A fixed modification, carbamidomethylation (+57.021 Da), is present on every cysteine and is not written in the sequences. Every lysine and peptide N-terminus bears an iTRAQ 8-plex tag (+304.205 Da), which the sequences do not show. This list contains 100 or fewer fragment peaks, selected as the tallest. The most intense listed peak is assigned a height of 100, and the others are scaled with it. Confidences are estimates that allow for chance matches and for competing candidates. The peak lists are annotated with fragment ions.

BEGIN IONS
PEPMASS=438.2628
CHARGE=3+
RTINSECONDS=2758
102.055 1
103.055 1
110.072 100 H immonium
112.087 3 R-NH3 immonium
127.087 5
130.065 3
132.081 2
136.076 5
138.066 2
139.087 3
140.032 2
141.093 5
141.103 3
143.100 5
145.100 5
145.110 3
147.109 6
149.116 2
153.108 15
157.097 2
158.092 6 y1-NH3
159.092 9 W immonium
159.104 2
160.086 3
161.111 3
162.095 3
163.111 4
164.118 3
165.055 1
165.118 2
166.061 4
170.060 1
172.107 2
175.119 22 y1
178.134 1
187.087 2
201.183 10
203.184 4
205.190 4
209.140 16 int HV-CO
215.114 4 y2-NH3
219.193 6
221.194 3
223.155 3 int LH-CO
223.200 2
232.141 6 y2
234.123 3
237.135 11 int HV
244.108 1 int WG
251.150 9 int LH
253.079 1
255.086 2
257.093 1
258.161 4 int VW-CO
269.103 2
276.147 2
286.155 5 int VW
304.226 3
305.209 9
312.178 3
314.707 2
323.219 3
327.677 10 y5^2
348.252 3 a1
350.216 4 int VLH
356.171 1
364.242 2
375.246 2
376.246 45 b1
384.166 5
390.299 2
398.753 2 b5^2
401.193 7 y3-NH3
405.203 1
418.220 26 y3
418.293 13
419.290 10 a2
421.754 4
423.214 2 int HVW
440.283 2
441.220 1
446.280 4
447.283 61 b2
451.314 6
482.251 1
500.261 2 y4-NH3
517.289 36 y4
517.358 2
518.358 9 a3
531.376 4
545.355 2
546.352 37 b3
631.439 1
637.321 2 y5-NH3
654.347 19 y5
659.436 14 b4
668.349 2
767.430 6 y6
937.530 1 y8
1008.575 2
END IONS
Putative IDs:
1. AAVLHVWGR (confidence 0.99)
Chemical formula: C54[13C]7H97N18[15N]O13
Theoretical neutral mass: 1311.7718 Da
Bond coverage: 8 of 8
Neutral mass: 1311.767 Da
Residues whose order the peaks leave open: none

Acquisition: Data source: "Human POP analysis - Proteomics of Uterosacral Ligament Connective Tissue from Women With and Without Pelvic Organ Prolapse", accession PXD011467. Source species: Homo sapiens. Sample conditions: material: uterosacral ligament connective tissue. The peptides result from digestion with trypsin. The mass spectrometer used for acquisition was Q Exactive.